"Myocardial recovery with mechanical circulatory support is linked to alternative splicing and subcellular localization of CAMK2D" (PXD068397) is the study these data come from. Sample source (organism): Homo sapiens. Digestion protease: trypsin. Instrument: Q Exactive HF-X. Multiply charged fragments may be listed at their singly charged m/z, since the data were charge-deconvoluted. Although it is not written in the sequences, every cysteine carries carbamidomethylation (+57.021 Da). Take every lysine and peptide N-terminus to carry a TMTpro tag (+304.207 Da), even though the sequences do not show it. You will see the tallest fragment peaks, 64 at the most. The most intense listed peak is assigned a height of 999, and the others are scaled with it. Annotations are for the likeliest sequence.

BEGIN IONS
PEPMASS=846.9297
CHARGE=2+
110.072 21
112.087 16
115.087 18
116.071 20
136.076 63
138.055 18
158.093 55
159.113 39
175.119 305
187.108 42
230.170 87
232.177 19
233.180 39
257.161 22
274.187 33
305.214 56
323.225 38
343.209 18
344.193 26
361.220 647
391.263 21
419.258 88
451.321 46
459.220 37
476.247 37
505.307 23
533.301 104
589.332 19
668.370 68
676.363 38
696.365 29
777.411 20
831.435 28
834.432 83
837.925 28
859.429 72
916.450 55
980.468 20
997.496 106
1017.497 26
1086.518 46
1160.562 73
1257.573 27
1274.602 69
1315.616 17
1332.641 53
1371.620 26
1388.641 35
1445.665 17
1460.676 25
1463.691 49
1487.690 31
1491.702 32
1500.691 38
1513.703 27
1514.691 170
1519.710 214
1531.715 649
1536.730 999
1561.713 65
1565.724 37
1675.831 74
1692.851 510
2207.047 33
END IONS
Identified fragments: 175.119 [y1+ +R], 274.187 [y2+ +V], 361.220 [y3+ +S], 476.247 [y4+ +D], 589.332 [y5+ +I], 676.363 [y6+ +S], 777.411 [y7+ +T], 834.432 [y8+ +G], 997.496 [y9+ +Y], 1160.562 [y10+ +Y], 1274.602 [y11+ +N], 419.258 [b1+ +N], 533.301 [b2+ +N], 696.365 [b3+ +Y], 859.429 [b4+ +Y], 916.450 [b5+ +G], 1017.497 [b6+ +T], 1332.641 [b9+ +SID], 158.093 [y1-NH3+], 257.161 [y2-NH3+], 343.209 [y3-H2O+], 344.193 [y3-NH3+], 459.220 [y4-NH3+], 980.468 [y9-NH3+], 1257.573 [y11-NH3+], 1086.518 [b7-H2O+], 1315.616 [b9-NH3+], 391.263 [a1+], 505.307 [a2+], 668.370 [a3+], 831.435 [a4+], 837.925 [p-H2O++], 1692.851 [p+], 112.087 [immonium R-NH3], 136.076 [immonium Y], 305.214 [cleaved tag]
Top candidate: NNYYGTSIDSVR
Match confidence: 99%
Calculated mass: 1691.8440 Da
Precursor error: +0.5 ppm
Bonds covered: 11 of 11
Protein match: MAGUK p55 subfamily member 7 (MPP7, Q5T2T1)
Protein positions: 442-453
Taxon: Homo sapiens
Neutral mass: 1691.845 Da
Order taken from the database: none